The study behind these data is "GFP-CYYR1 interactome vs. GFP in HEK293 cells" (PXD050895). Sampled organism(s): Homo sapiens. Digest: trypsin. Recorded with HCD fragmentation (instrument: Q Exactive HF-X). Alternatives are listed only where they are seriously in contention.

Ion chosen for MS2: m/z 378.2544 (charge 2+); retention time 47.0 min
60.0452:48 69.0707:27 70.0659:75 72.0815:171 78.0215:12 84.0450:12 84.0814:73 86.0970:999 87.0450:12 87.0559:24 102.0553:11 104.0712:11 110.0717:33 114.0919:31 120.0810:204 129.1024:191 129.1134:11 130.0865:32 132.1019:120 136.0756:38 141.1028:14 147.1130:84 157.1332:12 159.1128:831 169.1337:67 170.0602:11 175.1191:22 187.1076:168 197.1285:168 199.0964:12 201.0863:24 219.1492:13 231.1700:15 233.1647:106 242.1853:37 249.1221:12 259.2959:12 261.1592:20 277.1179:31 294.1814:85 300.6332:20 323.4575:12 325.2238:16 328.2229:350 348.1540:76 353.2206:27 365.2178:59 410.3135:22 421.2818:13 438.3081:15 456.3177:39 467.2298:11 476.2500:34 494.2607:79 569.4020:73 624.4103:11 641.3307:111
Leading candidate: SVLKPVL
Probability correct: 99%
Competing matches: none close
Mods: none
Error: -1.4 ppm
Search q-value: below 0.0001
From protein: F-box only protein 30 (FBXO30, Q8TB52)
Position in protein: 739-745
Organism: Homo sapiens
Order not fixed by the main ion series: S1-V2
Explained peaks: 60.0452 is a1, 70.0659 is immonium P, 72.0815 is immonium V, 84.0814 is immonium K-NH3, 86.0970 is immonium L/I, 114.0919 is y1-H2O, 132.1019 is y1, 159.1128 is a2, 169.1337 is internal PV-CO, 187.1076 is b2, 197.1285 is internal PV, 231.1700 is y2, 242.1853 is internal LK, 325.2238 is internal KPV, 328.2229 is y3, 438.3081 is y4-H2O, 456.3177 is y4, 569.4020 is y5, 624.4103 is b6